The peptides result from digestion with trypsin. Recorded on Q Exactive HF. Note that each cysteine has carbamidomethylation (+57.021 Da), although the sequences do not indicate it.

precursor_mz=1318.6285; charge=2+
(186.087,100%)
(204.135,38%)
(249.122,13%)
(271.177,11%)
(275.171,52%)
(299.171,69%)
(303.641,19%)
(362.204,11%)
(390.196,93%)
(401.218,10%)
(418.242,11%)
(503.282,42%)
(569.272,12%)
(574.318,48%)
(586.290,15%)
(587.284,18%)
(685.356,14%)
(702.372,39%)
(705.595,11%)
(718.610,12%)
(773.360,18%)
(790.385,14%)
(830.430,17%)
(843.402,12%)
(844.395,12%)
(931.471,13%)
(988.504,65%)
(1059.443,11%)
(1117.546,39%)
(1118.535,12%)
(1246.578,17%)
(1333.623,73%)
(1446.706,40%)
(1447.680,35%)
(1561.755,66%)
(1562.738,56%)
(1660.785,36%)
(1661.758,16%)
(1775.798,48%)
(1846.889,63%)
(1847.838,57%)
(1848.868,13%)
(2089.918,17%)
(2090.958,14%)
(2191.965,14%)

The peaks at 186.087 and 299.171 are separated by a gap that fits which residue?
Peak-to-peak difference 113.084; matches leucine or isoleucine (L/I), residue mass 113.084.

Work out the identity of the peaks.
204.135 (y2); 275.171 (y3); 390.196 (y4); 503.282 (y5); 574.318 (y6); 702.372 (y7); 830.430 (y8); 931.471 (y9); 988.504 (y10); 1117.546 (y11); 1246.578 (y12); 1333.623 (y13); 1446.706 (y14); 1660.785 (y16); 1775.798 (y17); 1846.889 (y18); 186.087 (b2); 299.171 (b3); 790.385 (b7); 685.356 (y7-NH3); 586.290 (b6-H2O); 587.284 (b6-NH3); 773.360 (b7-NH3); 843.402 (b8-H2O); 844.395 (b8-NH3); 271.177 (a3); 249.122 (internal-FT); 362.204 (internal-LFT)

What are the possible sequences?
ANLFTGWADVDLSEEGTQQAIDAGK
Estimated probability: 99%